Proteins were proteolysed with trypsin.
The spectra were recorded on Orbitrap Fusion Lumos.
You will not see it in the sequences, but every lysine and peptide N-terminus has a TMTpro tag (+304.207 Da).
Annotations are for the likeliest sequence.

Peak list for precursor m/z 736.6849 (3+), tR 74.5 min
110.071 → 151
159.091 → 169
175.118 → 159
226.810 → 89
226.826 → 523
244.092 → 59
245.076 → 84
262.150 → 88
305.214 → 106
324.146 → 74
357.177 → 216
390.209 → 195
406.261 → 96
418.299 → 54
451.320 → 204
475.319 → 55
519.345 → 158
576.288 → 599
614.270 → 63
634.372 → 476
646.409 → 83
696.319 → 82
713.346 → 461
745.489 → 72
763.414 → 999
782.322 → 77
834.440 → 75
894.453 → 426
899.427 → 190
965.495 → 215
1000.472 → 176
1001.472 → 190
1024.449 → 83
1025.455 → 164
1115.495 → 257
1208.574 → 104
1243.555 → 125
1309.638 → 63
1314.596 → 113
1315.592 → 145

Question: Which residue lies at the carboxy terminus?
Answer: Arginine, written R.

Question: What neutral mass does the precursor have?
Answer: Neutral mass: 2207.033 Da; formula: (m/z − 1.00728) × 3.

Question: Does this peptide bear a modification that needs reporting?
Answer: None to report.

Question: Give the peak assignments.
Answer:
y1 +R: 175.118
y2 +S: 262.150
y3 +Q: 390.209
y4 +W: 576.288
y5 +H: 713.346
y5++: 357.177
y6 +W: 899.427
y7 +T: 1000.472
y8 +D: 1115.495
y9 +Q: 1243.555
y10 +A: 1314.596
b1 +T: 406.261
b2 +L: 519.345
b3 +D: 634.372
b4 +E: 763.414
b5 +M: 894.453
b6 +A: 965.495
b8 +QD: 1208.574
y5-NH3: 696.319
QD internal: 244.092
DE internal: 245.076
WH internal: 324.146
immonium H: 110.071
immonium W: 159.091
intact tag: 305.214
y7 isotope: 1001.472
y10 isotope: 1315.592

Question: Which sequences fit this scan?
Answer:
1. TLDEMAQDTWHWQSR (99%)

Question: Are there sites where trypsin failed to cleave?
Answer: None.